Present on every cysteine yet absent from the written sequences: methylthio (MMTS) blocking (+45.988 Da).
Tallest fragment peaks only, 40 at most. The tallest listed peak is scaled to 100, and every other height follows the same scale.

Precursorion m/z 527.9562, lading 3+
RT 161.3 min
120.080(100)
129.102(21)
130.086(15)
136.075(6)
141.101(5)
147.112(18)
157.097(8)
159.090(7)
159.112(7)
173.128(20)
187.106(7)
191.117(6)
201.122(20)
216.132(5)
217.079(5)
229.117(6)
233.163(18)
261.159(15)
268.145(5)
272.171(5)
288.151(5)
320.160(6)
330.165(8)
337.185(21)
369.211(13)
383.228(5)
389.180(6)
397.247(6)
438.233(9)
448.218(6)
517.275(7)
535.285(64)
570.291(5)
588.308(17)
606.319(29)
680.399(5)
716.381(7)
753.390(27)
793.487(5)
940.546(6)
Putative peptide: VSLSITDLFAPTW[Trp->Kynurenin]K, fairly high, 90%
Modified residues: oxidation to kynurenine on W13; Molecular formula: C74H116N16O22; Mass error: +1.1 ppm; Intensity explained: 87%; Backbone bonds with an ion: 8 of 13; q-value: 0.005; Taxon: Saccharomyces cerevisiae; Measured neutral mass: 1580.847 Da
Ions assigned:
120.080(100) = imm(F)
129.102(21) = y_1-H2O+
130.086(15) = y_1-NH3+
136.075(6) = unassigned
141.101(5) = unassigned
147.112(18) = y_1+
157.097(8) = unassigned
159.090(7) = imm(W)
159.112(7) = a_2+
173.128(20) = int(SL-CO)
187.106(7) = b_2+
191.117(6) = unassigned
201.122(20) = int(SL)
216.132(5) = unassigned
217.079(5) = int(TD)
229.117(6) = int(DL)
233.163(18) = int(LF-CO)
261.159(15) = int(LF)
268.145(5) = y_4++
272.171(5) = unassigned
288.151(5) = int(SLS)
320.160(6) = y_2-NH3+
330.165(8) = int(ITD)
337.185(21) = y_2+
369.211(13) = b_4-H2O+
383.228(5) = unassigned
389.180(6) = int(PTW[Trp->Kynurenin])
397.247(6) = unassigned
438.233(9) = y_3+
448.218(6) = unassigned
517.275(7) = y_4-H2O+
535.285(64) = y_4+
570.291(5) = unassigned
588.308(17) = y_5-H2O+
606.319(29) = y_5+
680.399(5) = unassigned
716.381(7) = b_7+
753.390(27) = y_6+
793.487(5) = unassigned
940.546(6) = unassigned

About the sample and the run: Species of origin: Saccharomyces cerevisiae. Sample details: material: whole cell lysate, affinity pulldown eluate; medium: YPD; time: mid-exponential phase. Digestion was done with trypsin. MS instrument: Q Exactive.